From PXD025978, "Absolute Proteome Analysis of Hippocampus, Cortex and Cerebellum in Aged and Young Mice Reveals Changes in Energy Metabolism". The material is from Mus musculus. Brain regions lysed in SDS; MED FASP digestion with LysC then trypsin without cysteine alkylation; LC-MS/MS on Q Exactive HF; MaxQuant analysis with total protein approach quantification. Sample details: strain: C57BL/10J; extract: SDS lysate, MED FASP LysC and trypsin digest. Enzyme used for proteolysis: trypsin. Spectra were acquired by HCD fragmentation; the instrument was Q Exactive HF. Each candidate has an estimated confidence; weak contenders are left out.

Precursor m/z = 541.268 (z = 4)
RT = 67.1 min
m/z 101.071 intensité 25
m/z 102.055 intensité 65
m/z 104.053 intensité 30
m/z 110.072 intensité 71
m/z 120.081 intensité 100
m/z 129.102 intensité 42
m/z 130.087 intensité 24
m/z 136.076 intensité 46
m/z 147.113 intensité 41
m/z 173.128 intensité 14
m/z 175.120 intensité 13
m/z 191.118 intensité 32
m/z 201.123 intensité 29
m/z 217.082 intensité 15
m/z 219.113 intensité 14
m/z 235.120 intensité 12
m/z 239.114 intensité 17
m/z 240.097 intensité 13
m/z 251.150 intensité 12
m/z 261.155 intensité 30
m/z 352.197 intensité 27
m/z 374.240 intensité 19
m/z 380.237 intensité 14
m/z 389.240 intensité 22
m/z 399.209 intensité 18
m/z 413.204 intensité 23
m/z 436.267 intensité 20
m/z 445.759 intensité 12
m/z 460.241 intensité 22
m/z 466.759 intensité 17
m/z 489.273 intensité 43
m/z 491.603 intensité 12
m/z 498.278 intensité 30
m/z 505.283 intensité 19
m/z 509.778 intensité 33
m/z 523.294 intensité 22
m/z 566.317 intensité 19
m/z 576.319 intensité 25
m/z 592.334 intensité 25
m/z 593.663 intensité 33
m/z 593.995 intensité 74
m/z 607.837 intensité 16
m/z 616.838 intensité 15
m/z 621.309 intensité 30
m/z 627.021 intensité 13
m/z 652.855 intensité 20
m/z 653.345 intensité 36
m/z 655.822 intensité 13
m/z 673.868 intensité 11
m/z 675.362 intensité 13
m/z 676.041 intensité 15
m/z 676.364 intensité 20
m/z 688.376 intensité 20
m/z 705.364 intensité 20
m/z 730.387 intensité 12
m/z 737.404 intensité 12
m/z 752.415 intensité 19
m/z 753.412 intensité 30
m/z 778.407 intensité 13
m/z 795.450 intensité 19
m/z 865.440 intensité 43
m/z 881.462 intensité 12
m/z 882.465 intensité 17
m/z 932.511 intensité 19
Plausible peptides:
1. RLIHGLSMSMDSEEAMINK - 99%
Modified residues: none | Molecular formula: C89H152N26O30S3 | Intensity explained: 34% | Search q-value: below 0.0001 | Taxon: Mus musculus | Residues the ladder does not order: R1-S7, M8-S9, M10-D11, S12-E13
Assignments:
- 110.072: imm H
- 102.055: imm E
- 489.273: b9-H2O++
- 129.102: y1-H2O
- 147.113: y1
- 498.278: b9++
- 104.053: imm M
- 621.309: b11++
- 261.155: y2
- 576.319: y5
- 130.087: y1-NH3
- 389.240: b7++
- 705.364: y6
- 505.283: y4
- 374.240: y3
- 380.237: b7-H2O++
- 655.822: b12-H2O++
- 445.759: b8-H2O++